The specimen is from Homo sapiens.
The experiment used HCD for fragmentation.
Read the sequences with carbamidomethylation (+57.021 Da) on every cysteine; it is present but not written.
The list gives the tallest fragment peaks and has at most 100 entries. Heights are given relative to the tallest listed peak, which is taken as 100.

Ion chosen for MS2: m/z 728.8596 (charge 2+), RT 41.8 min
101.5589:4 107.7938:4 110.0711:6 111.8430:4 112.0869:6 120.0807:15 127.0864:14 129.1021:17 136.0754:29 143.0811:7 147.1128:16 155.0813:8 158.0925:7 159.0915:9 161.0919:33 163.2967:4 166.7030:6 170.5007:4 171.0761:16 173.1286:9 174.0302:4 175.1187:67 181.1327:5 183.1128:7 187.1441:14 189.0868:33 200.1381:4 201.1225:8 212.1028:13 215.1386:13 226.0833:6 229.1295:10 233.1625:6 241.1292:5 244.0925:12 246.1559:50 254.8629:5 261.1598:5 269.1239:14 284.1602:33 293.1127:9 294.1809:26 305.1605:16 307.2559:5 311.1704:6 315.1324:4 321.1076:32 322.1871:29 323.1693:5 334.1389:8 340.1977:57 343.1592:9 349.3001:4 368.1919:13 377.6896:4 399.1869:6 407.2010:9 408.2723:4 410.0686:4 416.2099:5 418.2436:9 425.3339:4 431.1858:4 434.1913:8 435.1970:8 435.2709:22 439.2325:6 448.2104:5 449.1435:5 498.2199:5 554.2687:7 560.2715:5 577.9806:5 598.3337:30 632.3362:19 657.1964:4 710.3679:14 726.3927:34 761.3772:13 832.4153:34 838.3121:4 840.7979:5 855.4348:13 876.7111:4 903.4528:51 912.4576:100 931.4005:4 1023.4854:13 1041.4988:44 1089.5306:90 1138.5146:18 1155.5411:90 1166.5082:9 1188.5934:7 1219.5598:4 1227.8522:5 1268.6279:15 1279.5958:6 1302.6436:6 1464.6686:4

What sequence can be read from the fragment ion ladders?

A precursor at m/z 728.8596 with charge 2+ means a neutral mass of 1455.705 Da.

The y ions, taken from the C-terminus, build up from water plus a proton (19.018):
y1 175.1187: +156.1009 = R
y2 322.1871: +147.0684 = F
y3 435.2709: +113.0838 = L/I
y4 598.3337: +163.0628 = Y
y5 726.3927: +128.0590 = Q
y6 855.4348: +129.0421 = E
y7 912.4576: +57.0228 = G
y8 1041.4988: +129.0412 = E
y9 1155.5411: +114.0423 = N
y10 1268.6279: +113.0868 = L/I
The whole peptide (MH+) lies 188.08 above the last y ion, matching a mass that would fit S + T

The b ladder begins at 1.007 (a proton) and is read from the N-terminus:
b2 189.0868: +188.0795 = a mass that would fit G + M, or S + T
b4 416.2099: +227.1231 = a mass that would fit A + R, or L/I + N, or Q + V

Sequence with mass gaps: [188.0795 Da]LNEGEQYLFR. Each L may be isoleucine.

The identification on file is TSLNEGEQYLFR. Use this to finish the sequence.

188.0795 Da is TS, whose residues add up to 188.080.
Total: 1455.699 Da calculated, 1455.705 Da from the precursor.

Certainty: 99%
Labelled peaks: [(112.0869, "immonium R-17"), (120.0807, "immonium F"), (136.0754, "immonium Y"), (158.0925, "y1-17"), (161.0919, "a2"), (171.0761, "b2-18"), (173.1286, "int(SL-28)"), (175.1187, "y1"), (183.1128, "int(SL-18)"), (189.0868, "b2"), (201.1225, "int(SL)"), (226.0833, "int(NE-18)"), (233.1625, "int(LF-28)"), (244.0925, "int(NE)"), (261.1598, "int(LF)"), (284.1602, "b3-18"), (305.1605, "y2-17"), (315.1324, "int(GEQ)"), (322.1871, "y2"), (399.1869, "b4-17"), (416.2099, "b4"), (418.2436, "y3-17"), (435.2709, "y3"), (598.3337, "y4"), (726.3927, "y5"), (855.4348, "y6"), (912.4576, "y7"), (1023.4854, "y8-18"), (1041.4988, "y8"), (1138.5146, "y9-17"), (1155.5411, "y9"), (1268.6279, "y10")]